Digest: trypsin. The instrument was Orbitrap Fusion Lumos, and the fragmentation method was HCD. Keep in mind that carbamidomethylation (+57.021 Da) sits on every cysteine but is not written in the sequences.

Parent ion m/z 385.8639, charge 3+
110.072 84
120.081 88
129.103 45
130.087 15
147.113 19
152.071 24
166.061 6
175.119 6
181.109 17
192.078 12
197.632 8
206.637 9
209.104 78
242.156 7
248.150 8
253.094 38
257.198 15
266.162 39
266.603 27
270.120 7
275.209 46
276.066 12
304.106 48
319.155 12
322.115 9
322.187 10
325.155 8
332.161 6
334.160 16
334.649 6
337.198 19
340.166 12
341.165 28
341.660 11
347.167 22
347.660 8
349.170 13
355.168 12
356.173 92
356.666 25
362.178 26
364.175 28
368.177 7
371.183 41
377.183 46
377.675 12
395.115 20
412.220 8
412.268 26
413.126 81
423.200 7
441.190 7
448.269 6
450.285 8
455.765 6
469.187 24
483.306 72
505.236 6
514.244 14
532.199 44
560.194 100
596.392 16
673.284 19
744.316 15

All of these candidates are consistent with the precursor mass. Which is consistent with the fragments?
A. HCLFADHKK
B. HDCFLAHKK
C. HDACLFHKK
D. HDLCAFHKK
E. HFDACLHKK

B.

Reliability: 99%
Matched peaks:
| m/z | ion |
|---|---|
| 560.194 | b4 |
| 120.081 | immonium F |
| 110.072 | immonium H |
| 413.126 | b3 |
| 209.104 | int. AH |
| 483.306 | y4 |
| 275.209 | y2 |
| 129.103 | y1-H2O |
| 532.199 | a4 |
| 266.162 | int. HK |
| 253.094 | b2 |
| 412.268 | y3 |
| 395.115 | b3-H2O |
| 147.113 | y1 |
| 673.284 | b5 |
| 337.198 | int. AHK |
| 181.109 | int. AH-CO |
| 596.392 | y5 |
| 744.316 | b6 |
| 257.198 | y2-H2O |
| 130.087 | y1-NH3 |
| 276.066 | int. DC |
| 322.187 | int. LAH |
| 206.637 | y3++ |
| 450.285 | int. LAHK |
| 242.156 | y4++ |
| 441.190 | b7++ |
| 505.236 | b8++ |